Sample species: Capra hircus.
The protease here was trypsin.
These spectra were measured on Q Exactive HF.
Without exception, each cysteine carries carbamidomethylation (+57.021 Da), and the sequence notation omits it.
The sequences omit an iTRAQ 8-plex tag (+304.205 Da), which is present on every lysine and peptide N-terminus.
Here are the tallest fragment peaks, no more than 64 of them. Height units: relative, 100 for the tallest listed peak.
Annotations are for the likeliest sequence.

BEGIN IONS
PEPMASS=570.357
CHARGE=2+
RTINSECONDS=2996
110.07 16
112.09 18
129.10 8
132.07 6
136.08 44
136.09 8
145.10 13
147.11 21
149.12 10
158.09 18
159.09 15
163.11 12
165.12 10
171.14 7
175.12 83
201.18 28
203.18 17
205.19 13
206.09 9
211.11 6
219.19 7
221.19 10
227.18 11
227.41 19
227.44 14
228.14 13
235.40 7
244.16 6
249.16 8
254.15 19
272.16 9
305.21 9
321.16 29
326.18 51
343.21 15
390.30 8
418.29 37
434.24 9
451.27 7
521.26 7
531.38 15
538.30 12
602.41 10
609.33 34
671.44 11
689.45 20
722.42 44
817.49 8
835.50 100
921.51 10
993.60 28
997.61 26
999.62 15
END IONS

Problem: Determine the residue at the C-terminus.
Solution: Arginine, i.e. R.

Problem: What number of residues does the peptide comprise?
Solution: 7 residues.

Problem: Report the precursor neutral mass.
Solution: 1138.699 Da, the result of (m/z minus 1.00728) times 2.

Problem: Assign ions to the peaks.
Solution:
ion	m/z
y1	175.12
y3	451.27
y4	538.30
y5	609.33
y6	722.42
b1	418.29
b2	531.38
b3	602.41
b4	689.45
y1-NH3	158.09
y2-NH3	321.16
y3-NH3	434.24
y4-NH3	521.26
b4-H2O	671.44
a1	390.30
internal-LAS-H2O	254.15
internal-LAS	272.16
imm(R-NH3)	112.09
imm(Y)	136.08
cleaved tag	305.21

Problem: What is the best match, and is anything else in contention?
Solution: LLASLYR, strong

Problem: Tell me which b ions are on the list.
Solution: b1, b2, b3 and b4.

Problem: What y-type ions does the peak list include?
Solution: y1, y3, y4, y5 and y6.

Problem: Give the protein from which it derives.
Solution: Nuclear pore complex protein (NUP107, A0A452G9U2), residues 221 to 227; the same sequence is also encoded elsewhere (other genes: 5).